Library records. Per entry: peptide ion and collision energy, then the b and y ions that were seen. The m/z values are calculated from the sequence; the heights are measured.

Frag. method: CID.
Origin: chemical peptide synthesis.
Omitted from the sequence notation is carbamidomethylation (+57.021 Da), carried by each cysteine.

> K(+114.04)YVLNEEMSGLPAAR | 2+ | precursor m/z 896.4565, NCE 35
1. 317.193 2 "y3"
2. 406.208 13 "b2"
3. 414.246 100 "y4"
4. 505.277 37 "b3"
5. 527.330 7 "y5"
6. 584.352 28 "y6"
7. 618.361 29 "b4"
8. 633.295 1 "b10++"
9. 671.383 40 "y7"
10. 732.404 12 "b5"
11. 773.882 1 "b13++"
12. 802.424 30 "y8"
13. 861.446 18 "b6"
14. 931.467 32 "y9"
15. 990.489 13 "b7"
16. 1060.509 30 "y10"
17. 1121.530 20 "b8"
18. 1174.552 58 "y11"
19. 1208.562 15 "b9"
20. 1265.583 7 "b10"
21. 1287.636 78 "y12"
22. 1378.667 89 "b11"
23. 1386.705 48 "y13"
24. 1475.720 1 "b12"
25. 1546.757 4 "b13"
26. 1549.768 3 "y14"
27. 1617.794 7 "b14"

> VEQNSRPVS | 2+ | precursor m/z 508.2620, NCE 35
1. 229.118 21 "b2"
2. 229.640 4 "y4++"
3. 302.171 30 "y3"
4. 357.177 9 "b3"
5. 357.680 3 "b6++"
6. 394.206 40 "y7++"
7. 406.206 7 "b7++"
8. 455.741 100 "b8++"
9. 458.272 22 "y4"
10. 471.220 8 "b4"
11. 545.304 18 "y5"
12. 558.252 3 "b5"
13. 659.347 26 "y6"
14. 714.353 49 "b6"
15. 787.406 32 "y7"
16. 916.448 2 "y8"

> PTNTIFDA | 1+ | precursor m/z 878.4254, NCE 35
1. 313.151 3 "b3"
2. 414.198 8 "b4"
3. 465.234 2 "y4"
4. 527.282 19 "b5"
5. 674.351 20 "b6"
6. 680.325 3 "y6"
7. 781.373 5 "y7"
8. 789.378 100 "b7"

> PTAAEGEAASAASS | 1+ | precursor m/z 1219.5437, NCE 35
1. 422.188 2 "y5"
2. 470.225 17 "b5"
3. 527.246 5 "b6"
4. 656.289 11 "b7"
5. 727.326 22 "b8"
6. 750.326 12 "y9"
7. 798.363 52 "b9"
8. 885.395 41 "b10"
9. 950.406 3 "y11"
10. 956.432 50 "b11"
11. 1021.443 8 "y12"
12. 1027.469 100 "b12"
13. 1114.501 79 "b13"

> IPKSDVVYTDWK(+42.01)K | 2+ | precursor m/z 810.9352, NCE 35
1. 317.218 5 "y2"
2. 339.239 5 "b3"
3. 426.271 2 "b4"
4. 451.753 1 "b8++"
5. 503.298 27 "y3"
6. 541.298 8 "b5"
7. 618.325 9 "y4"
8. 640.366 15 "b6"
9. 641.819 3 "y10++"
10. 705.867 70 "y11++"
11. 719.372 15 "y5"
12. 737.882 4 "b12++"
13. 739.435 24 "b7"
14. 754.393 100 "y12++"
15. 882.436 38 "y6"
16. 902.498 10 "b8"
17. 981.504 31 "y7"
18. 1003.546 7 "b9"
19. 1080.572 18 "y8"
20. 1118.573 30 "b10"
21. 1195.599 14 "y9"
22. 1282.631 39 "y10"
23. 1304.652 5 "b11"
24. 1410.726 11 "y11"
25. 1474.758 7 "b12"
26. 1507.779 1 "y12"

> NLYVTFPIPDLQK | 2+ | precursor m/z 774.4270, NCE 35
1. 388.255 2 "y3"
2. 391.198 21 "b3"
3. 490.266 10 "b4"
4. 591.314 8 "b5"
5. 600.335 36 "y5"
6. 660.864 11 "y11++"
7. 713.419 2 "y6"
8. 738.382 32 "b6"
9. 810.472 100 "y7"
10. 835.435 1 "b7"
11. 948.519 15 "b8"
12. 957.540 26 "y8"
13. 1058.588 40 "y9"
14. 1157.656 20 "y10"
15. 1160.599 2 "b10"
16. 1273.683 1 "b11"
17. 1320.720 7 "y11"
18. 1401.741 2 "b12"

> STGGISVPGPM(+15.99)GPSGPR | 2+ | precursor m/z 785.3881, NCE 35
1. 416.214 2 "b5"
2. 436.208 1 "y9++"
3. 484.735 4 "y10++"
4. 570.299 1 "y6"
5. 602.314 10 "b7"
6. 691.348 1 "y15++"
7. 814.388 1 "y8"
8. 871.409 2 "y9"
9. 968.462 100 "y10"
10. 1067.530 3 "y11"
11. 1154.551 7 "b13"

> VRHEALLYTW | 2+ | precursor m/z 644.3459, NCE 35
1. 205.097 12 "y1"
2. 256.177 3 "b2"
3. 306.145 47 "y2"
4. 353.703 4 "b6++"
5. 393.236 3 "b3"
6. 410.245 22 "b7++"
7. 469.208 21 "y3"
8. 491.777 55 "b8++"
9. 522.278 8 "b4"
10. 542.301 100 "b9++"
11. 582.292 10 "y4"
12. 593.315 15 "b5"
13. 594.812 3 "y9++"
14. 695.376 3 "y5"
15. 706.399 45 "b6"
16. 766.413 2 "y6"
17. 819.484 79 "b7"
18. 982.547 72 "b8"
19. 1032.515 5 "y8"
20. 1083.595 15 "b9"

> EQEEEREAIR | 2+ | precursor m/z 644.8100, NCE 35
1. 258.108 2 "b2"
2. 288.203 9 "y2"
3. 359.240 23 "y3"
4. 387.151 40 "b3"
5. 401.172 1 "b6++"
6. 451.738 30 "y7++"
7. 488.283 29 "y4"
8. 501.212 1 "b8++"
9. 516.194 11 "b4"
10. 557.754 5 "b9++"
11. 580.289 100 "y9++"
12. 645.236 1 "b5"
13. 773.426 9 "y6"
14. 801.337 7 "b6"
15. 902.469 4 "y7"
16. 930.380 13 "b7"
17. 1001.417 6 "b8"
18. 1031.512 1 "y8"
19. 1114.501 26 "b9"

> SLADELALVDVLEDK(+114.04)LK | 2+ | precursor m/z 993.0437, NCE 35
1. 387.187 3 "b4"
2. 502.335 8 "y3"
3. 516.230 6 "b5"
4. 586.830 2 "y9++"
5. 617.362 18 "y4"
6. 629.314 13 "b6"
7. 678.890 2 "y11++"
8. 700.351 18 "b7"
9. 735.432 2 "y12++"
10. 746.404 27 "y5"
11. 799.954 3 "y13++"
12. 813.435 18 "b8"
13. 857.467 22 "y14++"
14. 859.488 34 "y6"
15. 863.449 4 "b15++"
16. 892.986 8 "y15++"
17. 912.504 19 "b9"
18. 919.991 4 "b16++"
19. 949.528 15 "y16++"
20. 958.557 24 "y7"
21. 1027.531 13 "b10"
22. 1073.584 100 "y8"
23. 1126.599 11 "b11"
24. 1172.652 59 "y9"
25. 1239.683 10 "b12"
26. 1285.736 43 "y10"
27. 1356.773 38 "y11"
28. 1368.726 9 "b13"
29. 1469.857 7 "y12"
30. 1483.753 3 "b14"
31. 1598.900 1 "y13"
32. 1725.891 2 "b15"
33. 1838.975 5 "b16"

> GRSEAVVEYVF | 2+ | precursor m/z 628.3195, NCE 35
1. 265.155 3 "y2"
2. 428.218 3 "y3"
3. 496.246 37 "b9++"
4. 501.242 1 "b5"
5. 545.780 100 "b10++"
6. 557.261 5 "y4"
7. 599.809 1 "y10++"
8. 600.310 9 "b6"
9. 656.329 4 "y5"
10. 699.378 7 "b7"
11. 828.421 6 "b8"
12. 991.484 17 "b9"
13. 1090.553 5 "b10"

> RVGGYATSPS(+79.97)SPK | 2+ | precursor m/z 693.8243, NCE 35
1. 244.166 59 "y2"
2. 256.177 8 "b2"
3. 313.198 19 "b3"
4. 331.198 2 "y3"
5. 341.644 3 "y6++"
6. 353.188 3 "b7++"
7. 370.220 6 "b4"
8. 392.168 3 "y7++"
9. 396.704 2 "b8++"
10. 445.230 1 "b9++"
11. 498.196 9 "y4"
12. 509.218 2 "y9++"
13. 528.729 2 "b10++"
14. 533.283 20 "b5"
15. 537.729 4 "y10++"
16. 566.240 3 "y11++"
17. 572.245 10 "b11++"
18. 595.249 92 "y5"
19. 604.320 45 "b6"
20. 615.774 7 "y12++"
21. 620.772 37 "b12++"
22. 682.281 28 "y6"
23. 705.368 33 "b7"
24. 783.328 15 "y7"
25. 792.400 100 "b8"
26. 854.366 9 "y8"
27. 889.453 21 "b9"
28. 1017.429 5 "y9"
29. 1056.451 6 "b10"
30. 1074.450 2 "y10"
31. 1131.472 7 "y11"
32. 1143.483 7 "b11"
33. 1230.540 3 "y12"
34. 1240.536 5 "b12"

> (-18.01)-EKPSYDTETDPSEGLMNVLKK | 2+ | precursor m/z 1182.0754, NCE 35
1. 487.360 1 "y4"
2. 587.282 3 "b5"
3. 601.403 3 "y5"
4. 702.309 11 "b6"
5. 732.444 2 "y6"
6. 803.357 2 "b7"
7. 845.528 1 "y7"
8. 902.549 9 "y8"
9. 932.400 4 "b8"
10. 970.469 1 "y17++"
11. 988.433 8 "b18++"
12. 1031.592 2 "y9"
13. 1033.447 3 "b9"
14. 1044.975 1 "b19++"
15. 1062.512 18 "y19++"
16. 1109.023 2 "b20++"
17. 1118.624 11 "y10"
18. 1148.474 83 "b10"
19. 1215.677 100 "y11"
20. 1330.703 6 "y12"
21. 1332.559 2 "b12"
22. 1431.751 7 "y13"
23. 1461.602 4 "b13"
24. 1518.623 1 "b14"
25. 1560.794 2 "y14"
26. 1631.707 1 "b15"
27. 1661.841 9 "y15"
28. 1762.748 1 "b16"
29. 1776.868 2 "y16"
30. 1975.859 1 "b18"